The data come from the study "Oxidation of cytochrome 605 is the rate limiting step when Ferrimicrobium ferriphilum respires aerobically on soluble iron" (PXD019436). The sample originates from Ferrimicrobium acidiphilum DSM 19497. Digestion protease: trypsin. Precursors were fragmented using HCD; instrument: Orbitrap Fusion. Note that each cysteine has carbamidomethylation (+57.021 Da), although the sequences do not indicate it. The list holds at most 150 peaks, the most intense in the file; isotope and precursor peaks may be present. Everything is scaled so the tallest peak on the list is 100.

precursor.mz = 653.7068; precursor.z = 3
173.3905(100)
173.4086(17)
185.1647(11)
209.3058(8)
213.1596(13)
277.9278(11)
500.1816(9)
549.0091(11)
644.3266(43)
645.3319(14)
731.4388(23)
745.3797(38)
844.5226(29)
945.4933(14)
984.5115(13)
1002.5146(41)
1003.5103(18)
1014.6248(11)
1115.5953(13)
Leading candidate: LVLEYILLGSLTPDGLDK
Match probability: 0.90
Modifications: none
Elemental formula: C91H151N19O28
Calculated monoisotopic mass: 1958.0976 Da
Precursor error: +0.5 ppm
Cleavages seen: 7 of 17
Precursor neutral mass: 1958.099 Da
Residues the ladder does not order: L1-V2, L3-I6, S10-L11, P13-K18
Peak labels: y6 644.3266 | y10 1002.5146 | y7 745.3797 | b7 844.5226 | b6 731.4388 | y10 iso1 1003.5103 | y9 945.4933 | y6 iso1 645.3319 | y11 1115.5953 | b2 213.1596 | y10-H2O 984.5115 | a2 185.1647 | b9 1014.6248